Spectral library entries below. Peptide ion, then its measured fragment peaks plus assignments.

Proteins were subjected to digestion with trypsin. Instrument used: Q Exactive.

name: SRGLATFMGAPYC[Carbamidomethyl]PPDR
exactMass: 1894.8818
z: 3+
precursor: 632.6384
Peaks
134.993 / 4.7
136.076 / 16.0 <imm Y>
141.065 / 3.0
143.118 / 4.7 <internal-GL-CO>
147.113 / 15.8
157.134 / 5.1 <internal-LA-CO>
159.077 / 3.7
159.092 / 11.8
160.043 / 3.9
171.113 / 11.8 <internal-GL>
173.129 / 3.2
175.119 / 21.6 <y1>
176.021 / 4.5
178.054 / 5.8
185.129 / 3.3 <internal-LA>
187.109 / 34.5
199.182 / 4.6
201.124 / 4.0
210.026 / 96.9
211.010 / 4.6
212.022 / 11.5
215.103 / 12.8
221.130 / 4.1
226.119 / 4.7 <internal-GAP>
227.103 / 3.1
233.130 / 20.9 <internal-PY-CO>
242.150 / 4.0 <internal-GLA>
244.166 / 12.1
246.182 / 3.8
261.123 / 10.7 <internal-PY>
268.002 / 3.6
281.959 / 3.6
285.195 / 4.6
296.928 / 3.3
322.644 / 3.8 <y5^2+>
362.190 / 3.4
421.159 / 11.1 <internal-PYC[Carbamidomethyl]>
423.721 / 3.5 <b8-H2O^2+>
452.703 / 30.9 <y7^2+>
467.230 / 4.1 <y4-NH3>
484.255 / 40.1 <y4>
488.262 / 3.5
560.232 / 4.3
586.339 / 10.5 <b6>
613.993 / 4.1
614.990 / 28.5
626.320 / 3.9
644.286 / 26.8 <y5>
705.409 / 11.1 <a7>
715.386 / 4.7 <b7-H2O>
733.405 / 37.1 <b7>
741.924 / 4.2
742.416 / 6.7
746.452 / 16.1
790.428 / 4.2
791.453 / 6.7
806.379 / 6.5
807.353 / 27.3 <y6>
840.942 / 4.9
893.476 / 4.1 <a9>
904.403 / 100.0 <y7>
921.466 / 29.7 <b9>
964.509 / 25.8 <a10>
971.559 / 10.8
992.504 / 37.2 <b10>
1032.472 / 20.1 <y9>
//
Probability correct: 90%

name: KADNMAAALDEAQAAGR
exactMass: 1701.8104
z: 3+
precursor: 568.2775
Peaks
120.081 / 21.6
129.103 / 41.5
130.087 / 8.4
134.993 / 7.1
136.076 / 17.9
144.048 / 7.0
147.112 / 26.6
157.135 / 5.6
160.043 / 8.4
169.134 / 5.0
171.114 / 6.8
175.120 / 18.4 <y1>
176.020 / 21.5
178.054 / 32.2
184.041 / 5.4
187.145 / 5.8
197.129 / 6.3
210.026 / 100.0
211.010 / 10.8
212.022 / 9.7
212.041 / 8.1
213.005 / 5.3
230.009 / 6.7
232.142 / 8.0 <y2>
237.124 / 5.4
245.077 / 10.5
249.988 / 10.3
255.017 / 6.0
268.000 / 21.6
281.963 / 5.6
299.971 / 6.1
301.930 / 5.3
303.180 / 17.6 <y3>
303.928 / 8.4
316.003 / 8.2
329.000 / 10.7
374.216 / 31.9 <y4>
399.177 / 6.0
450.286 / 9.1
462.208 / 8.6
485.244 / 6.0 <y5-NH3>
502.276 / 26.6 <y5>
503.707 / 39.6
519.268 / 9.2
545.743 / 11.0
560.255 / 7.7 <b5>
561.281 / 7.6
573.314 / 38.5 <y6>
631.289 / 8.2 <b6>
632.815 / 8.7
702.336 / 43.2 <b7>
765.843 / 7.2
771.493 / 6.3
773.368 / 51.7 <b8>
801.894 / 19.3
804.371 / 8.1
817.383 / 39.9 <y8>
841.408 / 9.3
886.456 / 9.1 <b9>
919.463 / 6.3
962.393 / 9.2
1001.494 / 10.0 <y10>
//
Probability correct: 99%